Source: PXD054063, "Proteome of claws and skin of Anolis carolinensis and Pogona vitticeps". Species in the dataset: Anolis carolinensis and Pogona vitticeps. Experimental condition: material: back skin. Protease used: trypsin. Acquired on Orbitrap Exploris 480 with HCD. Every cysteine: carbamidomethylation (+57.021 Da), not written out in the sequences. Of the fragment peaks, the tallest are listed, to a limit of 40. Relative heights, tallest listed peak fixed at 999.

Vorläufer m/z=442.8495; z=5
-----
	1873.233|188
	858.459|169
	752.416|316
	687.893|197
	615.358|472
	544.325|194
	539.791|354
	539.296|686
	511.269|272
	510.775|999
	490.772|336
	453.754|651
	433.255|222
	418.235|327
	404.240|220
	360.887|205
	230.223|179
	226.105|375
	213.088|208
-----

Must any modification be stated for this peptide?
The answer is no.

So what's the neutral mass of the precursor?
Mass (neutral) 2209.211 Da, computed as (m/z − 1.00728) × 5.

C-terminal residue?
R, arginine.

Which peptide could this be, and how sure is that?
IRLHEWANIPDLHANALAR (secure)

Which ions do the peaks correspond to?
213.088 is internal PD | 418.235 is b6++ | 433.255 is y8++ | 453.754 is b7++ | 490.772 is y9++ | 510.775 is b8++ | 539.296 is y10++ | 544.325 is y5 | 615.358 is y6 | 752.416 is y7

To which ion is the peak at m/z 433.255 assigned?
m/z 433.255 is assigned as y8++, that is, the last 8 residues (LHANALAR), charge 2+.

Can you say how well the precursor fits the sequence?
The expected m/z is 442.8446, making the error +11.0 ppm.

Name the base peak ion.
m/z 510.775 = b8++; the first 8 residues (IRLHEWAN), charge 2+.